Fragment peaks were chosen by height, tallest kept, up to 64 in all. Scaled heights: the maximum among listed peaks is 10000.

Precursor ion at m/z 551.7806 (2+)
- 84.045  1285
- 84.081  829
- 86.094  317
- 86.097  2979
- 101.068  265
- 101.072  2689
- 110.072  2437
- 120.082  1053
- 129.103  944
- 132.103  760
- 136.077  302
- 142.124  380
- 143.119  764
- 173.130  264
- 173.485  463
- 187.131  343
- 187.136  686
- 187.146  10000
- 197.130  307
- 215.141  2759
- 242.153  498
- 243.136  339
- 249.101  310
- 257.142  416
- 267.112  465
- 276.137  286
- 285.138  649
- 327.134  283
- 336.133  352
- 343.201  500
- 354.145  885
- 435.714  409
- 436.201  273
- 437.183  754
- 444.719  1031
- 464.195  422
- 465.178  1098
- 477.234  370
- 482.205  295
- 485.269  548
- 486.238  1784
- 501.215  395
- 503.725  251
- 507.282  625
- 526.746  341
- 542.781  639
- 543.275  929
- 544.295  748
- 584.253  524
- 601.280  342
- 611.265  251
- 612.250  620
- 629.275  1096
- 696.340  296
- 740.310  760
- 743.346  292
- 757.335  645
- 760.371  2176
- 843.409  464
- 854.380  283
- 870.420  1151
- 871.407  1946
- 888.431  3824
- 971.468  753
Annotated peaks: 132.10 -> y1; 544.30 -> y4; 760.37 -> y6; 888.43 -> y7; 444.72 -> y7(2+); 215.14 -> b2; 343.20 -> b3; 696.34 -> b6; 843.41 -> b7; 971.47 -> b8; 486.24 -> b8(2+); 242.15 -> y2-18; 243.14 -> y2-17; 743.35 -> y6-17; 870.42 -> y7-18; 871.41 -> y7-17; 435.71 -> y7-18(2+); 436.20 -> y7-17(2+); 197.13 -> b2-18; 477.23 -> b8-18(2+); 187.15 -> a2; 542.78 -> parent-18(2+); 543.28 -> parent-17(2+); 249.10 -> internal EH-18; 257.14 -> internal HF-28; 267.11 -> internal EH; 276.14 -> internal FQ; 285.14 -> internal HF; 336.13 -> internal SEH-18; 354.15 -> internal SEH; 482.21 -> internal QSEH; 501.22 -> internal SEHF; 84.05 -> imm. E-18; 86.10 -> imm. L/I; 101.07 -> imm. Q; 110.07 -> imm. H; 120.08 -> imm. F
Putative peptide: TLQSEHFQL, 99%
Formula: C49H75N13O16; Calculated monoisotopic mass: 1101.5455 Da; Precursor mass error: +1.1 ppm; Share of listed intensity explained: 76%; Bonds covered: 6 of 8; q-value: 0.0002; Protein: Syntaxin-binding protein 5 (STXBP5, Q5T5C0); Protein positions: 40-48; Protein's organism: Homo sapiens; Observed mass: 1101.547 Da

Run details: Source organism: Homo sapiens. Recorded for this sample: run type: fraction series; strain: SK-N-MC expressing HLA-A*02:01; material: cells; health: Ewing sarcoma; treatment: interferon gamma; dose: 100 IU/mL; time: 24 h; extract: HLA class I peptides (bb7.2 immunoprecipitation); fraction: 1. Which protease was used? None; the peptides were measured undigested. These are HCD spectra acquired on Orbitrap Fusion.